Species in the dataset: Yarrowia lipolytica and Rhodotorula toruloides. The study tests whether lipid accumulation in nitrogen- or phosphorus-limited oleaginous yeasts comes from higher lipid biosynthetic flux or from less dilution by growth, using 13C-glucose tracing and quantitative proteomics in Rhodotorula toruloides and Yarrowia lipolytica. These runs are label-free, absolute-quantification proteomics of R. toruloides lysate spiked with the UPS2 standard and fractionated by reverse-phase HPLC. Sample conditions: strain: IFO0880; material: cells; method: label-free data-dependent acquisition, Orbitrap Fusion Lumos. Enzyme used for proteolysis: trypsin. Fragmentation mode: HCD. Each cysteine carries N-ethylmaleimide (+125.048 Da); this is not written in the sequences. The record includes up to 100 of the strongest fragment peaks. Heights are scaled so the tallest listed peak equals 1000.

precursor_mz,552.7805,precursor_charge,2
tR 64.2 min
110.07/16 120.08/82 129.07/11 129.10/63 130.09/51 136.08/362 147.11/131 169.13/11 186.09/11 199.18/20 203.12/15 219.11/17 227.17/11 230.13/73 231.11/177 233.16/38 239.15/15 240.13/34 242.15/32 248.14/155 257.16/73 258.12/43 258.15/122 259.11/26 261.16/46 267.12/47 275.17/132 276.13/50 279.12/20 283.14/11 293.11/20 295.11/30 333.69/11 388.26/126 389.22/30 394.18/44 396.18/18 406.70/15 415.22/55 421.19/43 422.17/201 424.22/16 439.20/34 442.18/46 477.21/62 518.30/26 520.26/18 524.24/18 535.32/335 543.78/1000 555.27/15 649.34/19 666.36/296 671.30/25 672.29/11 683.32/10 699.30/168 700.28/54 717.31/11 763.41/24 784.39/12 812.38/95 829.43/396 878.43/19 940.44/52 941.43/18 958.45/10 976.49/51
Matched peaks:
y1 +K 147.11
y2 +Q 275.17
y3 +I 388.26
y4 +F 535.32
y5 +M 666.36
y5++ 333.69
y6 +Y 829.43
y6++ 415.22
y7 +F 976.49
b2 +QF 276.13
b3 +Y 439.20
b5 +MF 717.31
b7 +IQ 958.45
y1-H2O 129.10
y1-NH3 130.09
y2-H2O 257.16
y2-NH3 258.15
y4-NH3 518.30
y5-NH3 649.34
y6-NH3++ 406.70
b2-H2O 258.12
b2-NH3 259.11
b3-H2O 421.19
b3-NH3 422.17
b5-H2O 699.30
b5-NH3 700.28
b6-H2O 812.38
b7-H2O 940.44
b7-NH3 941.43
a2 248.14
precursor-H2O++ 543.78
int FI-CO 233.16
int IQ 242.15
int FI 261.16
int YM-CO 267.12
int MF 279.12
int YM 295.11
int FIQ 389.22
int FYM 442.18
int MFIQ 520.26
int YMFI 555.27
Imm-F 120.08
Imm-Y 136.08
First choice: QFYMFIQK (prob. 99%)
Modifications: none | Formula: C54H77N11O12S | Monoisotopic mass: 1103.5474 Da | Explained intensity: 87% | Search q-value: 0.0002 | Observed mass: 1103.546 Da | Residues the ladder does not order: none